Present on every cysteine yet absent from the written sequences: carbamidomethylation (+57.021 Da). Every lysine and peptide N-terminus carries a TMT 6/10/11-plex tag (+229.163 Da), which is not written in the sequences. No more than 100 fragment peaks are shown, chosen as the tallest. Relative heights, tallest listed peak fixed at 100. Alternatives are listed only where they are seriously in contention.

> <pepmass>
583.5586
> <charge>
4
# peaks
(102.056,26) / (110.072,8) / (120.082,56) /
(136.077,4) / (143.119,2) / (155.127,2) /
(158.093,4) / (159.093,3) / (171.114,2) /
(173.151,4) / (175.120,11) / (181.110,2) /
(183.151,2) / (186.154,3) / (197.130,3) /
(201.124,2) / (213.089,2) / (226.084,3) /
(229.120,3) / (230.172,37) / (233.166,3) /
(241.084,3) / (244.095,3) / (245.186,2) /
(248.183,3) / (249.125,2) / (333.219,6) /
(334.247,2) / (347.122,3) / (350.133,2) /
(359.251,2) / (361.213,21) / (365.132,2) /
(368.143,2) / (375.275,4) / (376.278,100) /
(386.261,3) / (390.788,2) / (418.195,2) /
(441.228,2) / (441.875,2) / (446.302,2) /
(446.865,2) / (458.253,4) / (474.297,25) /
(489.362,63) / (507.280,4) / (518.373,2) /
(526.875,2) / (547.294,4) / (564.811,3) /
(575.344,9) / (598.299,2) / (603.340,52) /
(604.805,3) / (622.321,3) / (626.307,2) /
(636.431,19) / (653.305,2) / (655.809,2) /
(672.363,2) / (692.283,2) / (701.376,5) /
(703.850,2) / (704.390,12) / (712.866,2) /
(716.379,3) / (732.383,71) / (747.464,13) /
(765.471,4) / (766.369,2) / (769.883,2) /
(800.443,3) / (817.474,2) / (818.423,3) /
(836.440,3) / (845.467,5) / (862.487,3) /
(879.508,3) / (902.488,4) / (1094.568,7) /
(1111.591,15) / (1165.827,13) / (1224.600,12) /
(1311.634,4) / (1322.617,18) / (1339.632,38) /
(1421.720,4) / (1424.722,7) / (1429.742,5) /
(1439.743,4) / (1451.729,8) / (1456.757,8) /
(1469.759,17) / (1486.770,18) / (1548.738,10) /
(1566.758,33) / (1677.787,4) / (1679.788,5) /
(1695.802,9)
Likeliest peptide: MLEEIGSVDNINEFIK + a sodium ion in place of a proton (+21.982 Da) (site open) (90%)
Organism: Cupriavidus necator
Identified fragments: 376.278 = y1, 732.383 = b4, 489.362 = y2, 120.082 = immonium F, 603.340 = b3, 1339.632 = b10, 230.172 = cleaved tag, 1566.758 = b12, 102.056 = immonium E, 474.297 = b2, 361.213 = b1, 636.431 = y3, 1322.617 = b10-17, 1486.770 = y11, 1469.759 = y11-17, 747.464 = y4-18, 704.390 = a4, 1548.738 = b12-18, 1695.802 = b13, 575.344 = a3, 333.219 = a1, 845.467 = b5, 1429.742 = y10, 765.471 = y4, 1677.787 = b13-18, 902.488 = b6, 622.321 = y8(2+), 879.508 = y5, 226.084 = internal NE-18, 862.487 = y5-17, 800.443 = y12(2+), 244.095 = internal NE, 171.114 = internal IG, 359.251 = y1-17, 143.119 = internal IG-28, 446.302 = a2, 245.186 = y2(2+), 817.474 = a5

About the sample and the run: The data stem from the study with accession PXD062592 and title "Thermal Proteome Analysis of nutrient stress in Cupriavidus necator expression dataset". Sample origin: Cupriavidus necator H16. Cells lysed in urea or heated over a 30–100 °C gradient then lysed; tryptic digestion, TMT-10plex labelling for thermal profiling; nano-LC C18, 300 min gradient; Q Exactive positive mode, top-12 DDA HCD; MaxQuant search. Sample details: strain: H16; material: cells. The protease here was trypsin. These spectra were measured on Q Exactive. The peak lists were processed by MaxQuant, which moves fragments of known charge to their 1+ m/z.